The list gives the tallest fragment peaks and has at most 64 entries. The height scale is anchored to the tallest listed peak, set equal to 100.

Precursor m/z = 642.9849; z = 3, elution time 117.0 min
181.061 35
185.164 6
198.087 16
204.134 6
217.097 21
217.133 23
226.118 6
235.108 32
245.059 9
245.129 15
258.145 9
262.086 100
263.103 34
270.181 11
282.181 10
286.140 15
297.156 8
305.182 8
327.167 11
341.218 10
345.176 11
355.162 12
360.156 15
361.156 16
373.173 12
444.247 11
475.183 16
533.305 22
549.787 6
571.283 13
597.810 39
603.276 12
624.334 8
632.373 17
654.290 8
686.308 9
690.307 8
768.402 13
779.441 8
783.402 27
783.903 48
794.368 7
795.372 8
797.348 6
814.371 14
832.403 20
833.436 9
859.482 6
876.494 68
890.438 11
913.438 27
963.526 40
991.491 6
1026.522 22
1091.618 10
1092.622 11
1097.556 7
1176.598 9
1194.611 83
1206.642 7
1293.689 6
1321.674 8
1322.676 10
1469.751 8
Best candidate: FDSNGLVPAIVQDHETGK
Confidence in the match: 0.90
Modifications: none; Formula: C84H131N23O29; Precursor error: -8.0 ppm; Protein match: Phosphoribosyl-AMP cyclohydrolase (hisI, Q8KF68); Protein's organism: Chlorobaculum tepidum
Marked peaks:
204.13 y2
235.11 a2
263.10 b2
270.18 GLV internal
282.18 PAI internal
305.18 y3
341.22 IVQ internal
571.28 y5
597.81 y11^2+
624.33 PAIVQD internal
686.31 y6
797.35 y7-NH3
814.37 y7
913.44 y8
1026.52 y9
1097.56 y10
1176.60 y11-H2O
1194.61 y11
1293.69 y12

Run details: The biological source of the sample is Chlorobaculum tepidum TLS. Sample details: material: whole cell lysate; time: 40 hours post incubation. Proteins were cut into peptides with trypsin. Fragmentation: HCD.